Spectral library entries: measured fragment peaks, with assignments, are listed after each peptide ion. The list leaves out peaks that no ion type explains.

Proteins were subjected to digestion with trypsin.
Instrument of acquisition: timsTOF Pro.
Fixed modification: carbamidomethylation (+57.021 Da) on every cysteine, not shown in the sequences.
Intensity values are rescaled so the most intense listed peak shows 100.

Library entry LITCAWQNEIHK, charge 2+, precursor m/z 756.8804
559.284, 39 [b5]
593.276, 52 [y9^2]
640.341, 24 [y5]
643.793, 100 [y10^2]
683.831, 21 [b11^2]
751.368, 24 [y6-NH3]
768.388, 49 [y6]
954.478, 58 [y7]
1007.501, 23 [y8-H2O]
1008.488, 16 [y8-NH3]
1025.503, 37 [y8]
1185.540, 20 [y9]
1186.547, 24 [y9 M+1]
1286.591, 28 [y10]
P(correct): 0.99

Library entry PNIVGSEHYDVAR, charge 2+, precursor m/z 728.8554
212.099, 7 [b2]
297.188, 3 [a3]
325.183, 53 [b3]
327.198, 3 [int(NIV)]
345.222, 16 [y3]
411.158, 5 [int(GSEH)]
424.252, 23 [b4]
453.274, 6 [a5]
460.247, 11 [y4]
481.272, 14 [b5]
517.230, 8 [y9^2]
566.764, 7 [y10^2]
623.310, 34 [y5]
671.813, 3 [y12-NH3^2]
680.330, 20 [y12^2]
680.831, 24 [y12^2 M+1]
697.348, 6 [b7]
719.848, 10 [parent-H2O^2]
720.342, 23 [parent-NH3^2]
760.363, 40 [y6]
834.398, 8 [b8]
889.408, 19 [y7]
976.439, 24 [y8]
997.467, 3 [b9]
1016.444, 5 [y9-NH3]
1033.457, 100 [y9]
1112.492, 7 [b10]
1115.514, 4 [y10-NH3]
1116.521, 5 [y10-NH3 M+1]
1132.526, 58 [y10]
1245.613, 11 [y11]
1246.610, 12 [y11 M+1]
1359.651, 5 [y12]
P(correct): 0.99

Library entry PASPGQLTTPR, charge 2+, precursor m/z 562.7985
255.148, 7 [y2-NH3]
256.125, 9 [b3]
356.197, 4 [y3-NH3]
435.241, 10 [y8^2]
469.751, 4 [y9-H2O^2]
474.255, 7 [y4]
587.341, 11 [y5]
598.316, 4 [int(PGQLTT)]
698.370, 4 [y6-NH3]
715.400, 8 [y6]
772.419, 35 [y7]
869.474, 100 [y8]
956.508, 39 [y9]
1027.552, 28 [y10]
P(correct): 0.99